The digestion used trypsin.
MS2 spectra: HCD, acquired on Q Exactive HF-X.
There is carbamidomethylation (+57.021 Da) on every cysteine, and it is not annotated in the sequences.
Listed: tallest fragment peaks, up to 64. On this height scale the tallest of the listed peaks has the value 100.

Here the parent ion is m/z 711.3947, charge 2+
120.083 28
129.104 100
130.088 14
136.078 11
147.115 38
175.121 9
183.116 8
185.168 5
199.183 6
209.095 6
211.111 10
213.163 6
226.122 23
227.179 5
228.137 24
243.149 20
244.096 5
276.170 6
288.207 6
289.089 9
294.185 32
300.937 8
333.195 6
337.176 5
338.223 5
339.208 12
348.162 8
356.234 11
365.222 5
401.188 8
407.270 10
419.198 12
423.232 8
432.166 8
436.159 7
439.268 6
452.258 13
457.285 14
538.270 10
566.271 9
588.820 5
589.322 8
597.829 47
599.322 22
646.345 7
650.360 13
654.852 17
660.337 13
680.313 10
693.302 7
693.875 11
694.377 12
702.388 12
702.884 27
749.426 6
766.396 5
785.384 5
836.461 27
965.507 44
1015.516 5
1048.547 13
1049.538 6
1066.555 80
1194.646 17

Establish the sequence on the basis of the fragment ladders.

Neutral precursor mass: 1420.775 Da, from m/z 711.3947 at charge 2+.

The y series goes from the C-terminus, and its starting value is water plus a proton (19.018):
y1 147.115: +128.097 = K
y2 294.185: +147.070 = F
y3 407.270: +113.085 = L/I
y5 650.360: +243.090 = a gap that could be D + Q, or E + N, or G + W
y6 749.426: +99.066 = V
y7 836.461: +87.035 = S
y8 965.507: +129.046 = E
y9 1066.555: +101.048 = T
y10 1194.646: +128.091 = K
From the last y ion to the whole peptide (MH+): 227.14 = a gap that could be A + R, or L/I + N, or Q + V

From the N-terminus, the b series, with one proton (1.007) as its origin:
b2 228.137: +227.130 = a gap that could be A + R, or L/I + N, or Q + V
b3 356.234: +128.097 = K
b4 457.285: +101.051 = T
b? 1015.516: +558.231 = a stretch of undetermined residues
Gap from the last b ion to MH+ - H2O: 388.26 = a stretch of undetermined residues

Together the steps give [227.130 Da]KTESV[243.090 Da]LFK, with each open stretch written as its mass. Each L may be isoleucine.

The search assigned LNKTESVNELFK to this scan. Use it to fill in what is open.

LN weighs 227.127, for the gap of 227.130.
NE weighs 243.086, for the gap of 243.090.
Calculated mass 1420.756 Da; observed 1420.775 Da.

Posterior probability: 99%
Matched peaks:
129.104 y1-H2O
1066.555 y9
597.829 y10++
965.507 y8
147.115 y1
294.185 y2
120.083 imm. F
702.884 precursor-NH3++
836.461 y7
228.137 b2
243.149 internal-NK
654.852 y11++
1194.646 y10
130.088 y1-NH3
457.285 b4
650.360 y5
1048.547 y9-H2O
339.208 b3-NH3
702.388 precursor-H2O++
356.234 b3
407.270 y3
211.111 b2-NH3
646.345 y11-NH3++
749.426 y6
439.268 b4-H2O
1049.538 y9-NH3
1015.516 b9
244.096 internal-NE
338.223 b3-H2O
588.820 y10-H2O++